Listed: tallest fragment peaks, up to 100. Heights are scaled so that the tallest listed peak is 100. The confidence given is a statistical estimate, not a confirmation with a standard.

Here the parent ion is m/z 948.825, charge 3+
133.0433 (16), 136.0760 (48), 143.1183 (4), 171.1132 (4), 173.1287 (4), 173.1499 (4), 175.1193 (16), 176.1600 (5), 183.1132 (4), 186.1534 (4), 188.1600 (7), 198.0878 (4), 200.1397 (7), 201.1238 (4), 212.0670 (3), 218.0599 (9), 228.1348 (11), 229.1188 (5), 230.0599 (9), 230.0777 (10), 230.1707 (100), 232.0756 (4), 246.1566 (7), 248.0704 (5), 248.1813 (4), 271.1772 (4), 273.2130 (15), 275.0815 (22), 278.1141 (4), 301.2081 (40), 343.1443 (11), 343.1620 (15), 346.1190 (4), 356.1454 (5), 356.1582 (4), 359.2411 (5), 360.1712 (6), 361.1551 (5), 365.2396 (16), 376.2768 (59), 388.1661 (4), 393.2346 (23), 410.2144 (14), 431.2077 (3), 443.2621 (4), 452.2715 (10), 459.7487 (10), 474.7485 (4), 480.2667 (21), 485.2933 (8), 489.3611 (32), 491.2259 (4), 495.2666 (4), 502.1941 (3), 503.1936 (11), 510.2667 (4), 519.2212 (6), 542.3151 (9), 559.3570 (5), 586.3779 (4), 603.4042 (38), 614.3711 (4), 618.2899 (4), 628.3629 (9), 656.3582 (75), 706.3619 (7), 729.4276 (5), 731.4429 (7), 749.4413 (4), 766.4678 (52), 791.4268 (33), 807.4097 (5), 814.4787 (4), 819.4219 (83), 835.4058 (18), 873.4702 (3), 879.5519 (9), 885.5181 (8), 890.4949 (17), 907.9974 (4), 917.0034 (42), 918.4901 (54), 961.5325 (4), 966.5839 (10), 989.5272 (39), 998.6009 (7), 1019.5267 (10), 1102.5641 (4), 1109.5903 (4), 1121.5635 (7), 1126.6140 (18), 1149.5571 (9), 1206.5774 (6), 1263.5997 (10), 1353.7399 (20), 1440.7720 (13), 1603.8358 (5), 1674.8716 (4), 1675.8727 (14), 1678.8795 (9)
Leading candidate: [+229.1629]-APSGNYVAC[+57.0215]GGLDNIC[+57.0215]SIYNLK[+229.1629]
Confidence: 99%
Competing matches: none close
Modified residues: a TMT 6/10/11-plex tag on the N-terminus, carbamidomethylation on C9, carbamidomethylation on C16 and a TMT 6/10/11-plex tag on K22 | Explained intensity: 74%
Annotation: immonium C(cam) = 133.0433, immonium Y = 136.0760, int. VA-CO = 143.1183, int. VA = 171.1132, int. SI-CO = 173.1287, int. SI-H2O = 183.1132, int. NI-CO = 200.1397, int. SI = 201.1238, int. C[+57.0215]G = 218.0599, int. NI = 228.1348, int. LD = 229.1188, int. C[+57.0215]S-H2O = 230.0599, int. DN = 230.0777, whole tag = 230.1707, int. AC[+57.0215] = 232.0756, int. C[+57.0215]S = 248.0704, a1 = 273.2130, int. C[+57.0215]GG = 275.0815, int. NY = 278.1141, b1 = 301.2081, int. IC[+57.0215]S-H2O = 343.1443, int. LDN = 343.1620, int. AC[+57.0215]GG = 346.1190, int. PSGN = 356.1582, int. IC[+57.0215]S = 361.1551, y1 = 376.2768, int. NIC[+57.0215] = 388.1661, b3 = 485.2933, y2 = 489.3611, int. DNIC[+57.0215] = 503.1936, int. PSGNY = 519.2212, b4 = 542.3151, y3-NH3 = 586.3779, y3 = 603.4042, int. PSGNYV = 618.2899, a5 = 628.3629, b5 = 656.3582, y4-NH3 = 749.4413, y4 = 766.4678, y11^2 = 791.4268, b6 = 819.4219, y5 = 879.5519, a7 = 890.4949, b7 = 918.4901, a8 = 961.5325, y6 = 966.5839, b8 = 989.5272, y7-NH3 = 1109.5903, a9 = 1121.5635, y7 = 1126.6140, b9 = 1149.5571, b10 = 1206.5774, b11 = 1263.5997, y9 = 1353.7399, y13-NH3 = 1678.8795

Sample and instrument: The sample was obtained from Mus musculus. Mouse model of Parkinson disease expressing A53T alpha-synuclein was compared with the same model carrying a mild mitochondrial protein import clogger (Ant1 mutant). Detergent-insoluble fractions of spinal cord were analysed by TMT proteomics to find co-aggregating mitochondrial proteins. The sample: material: spinal cord, Triton X-100 insoluble fraction; extract: 0.5% Triton X-100 insoluble fraction. Cleaved with trypsin. Measurements were performed with Orbitrap Fusion Lumos as the instrument.